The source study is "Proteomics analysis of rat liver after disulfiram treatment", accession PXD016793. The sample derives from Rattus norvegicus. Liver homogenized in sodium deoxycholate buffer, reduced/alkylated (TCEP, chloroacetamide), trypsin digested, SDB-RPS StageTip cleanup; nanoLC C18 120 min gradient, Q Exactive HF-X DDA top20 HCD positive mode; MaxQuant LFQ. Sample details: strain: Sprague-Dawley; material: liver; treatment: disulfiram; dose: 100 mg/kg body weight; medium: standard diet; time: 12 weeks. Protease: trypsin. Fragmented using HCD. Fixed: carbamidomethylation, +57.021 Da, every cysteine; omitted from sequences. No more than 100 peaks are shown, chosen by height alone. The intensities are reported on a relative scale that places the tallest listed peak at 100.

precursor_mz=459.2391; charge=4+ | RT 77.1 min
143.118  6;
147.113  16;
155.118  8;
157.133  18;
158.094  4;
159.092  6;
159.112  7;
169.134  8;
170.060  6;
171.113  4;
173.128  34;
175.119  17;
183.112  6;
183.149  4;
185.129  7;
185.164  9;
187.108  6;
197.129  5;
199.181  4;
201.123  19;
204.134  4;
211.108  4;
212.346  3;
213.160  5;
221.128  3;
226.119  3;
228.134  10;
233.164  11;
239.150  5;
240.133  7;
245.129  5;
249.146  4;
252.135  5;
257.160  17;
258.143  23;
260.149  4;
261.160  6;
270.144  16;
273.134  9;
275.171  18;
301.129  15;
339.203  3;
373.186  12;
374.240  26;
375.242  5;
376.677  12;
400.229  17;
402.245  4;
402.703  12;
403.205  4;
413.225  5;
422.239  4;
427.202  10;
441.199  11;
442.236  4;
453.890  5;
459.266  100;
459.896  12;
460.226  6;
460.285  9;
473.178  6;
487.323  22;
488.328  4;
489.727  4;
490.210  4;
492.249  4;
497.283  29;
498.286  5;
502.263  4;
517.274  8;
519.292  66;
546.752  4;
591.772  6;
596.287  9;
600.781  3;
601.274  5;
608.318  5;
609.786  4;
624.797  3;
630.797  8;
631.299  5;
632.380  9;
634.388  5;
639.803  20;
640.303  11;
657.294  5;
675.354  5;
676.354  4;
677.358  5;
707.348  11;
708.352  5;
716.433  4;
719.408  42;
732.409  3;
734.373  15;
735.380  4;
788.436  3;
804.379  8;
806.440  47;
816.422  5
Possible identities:
1. HYGDKPVGMGGTFLVQK, probability 0.99
PTMs: none; Monoisotopic mass: 1832.9243 Da; Precursor error: +1.6 ppm; Bonds covered: 8 of 16; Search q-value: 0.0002; Neutral mass: 1832.927 Da; Stretches of unproven order: H1-Y2, G3-D4, P6-T12
Matched peaks: y1 at 147.113 | y2-H2O at 257.160 | y2-NH3 at 258.143 | a2 at 273.134 | y2 at 275.171 | b2 at 301.129 | y3 at 374.240 | y3 iso1 at 375.242 | b4 at 473.178 | y4 at 487.323 | y4 iso1 at 488.328 | b12-H2O 2+ at 591.772 | b12 2+ at 600.781 | b5 at 601.274 | y5 at 634.388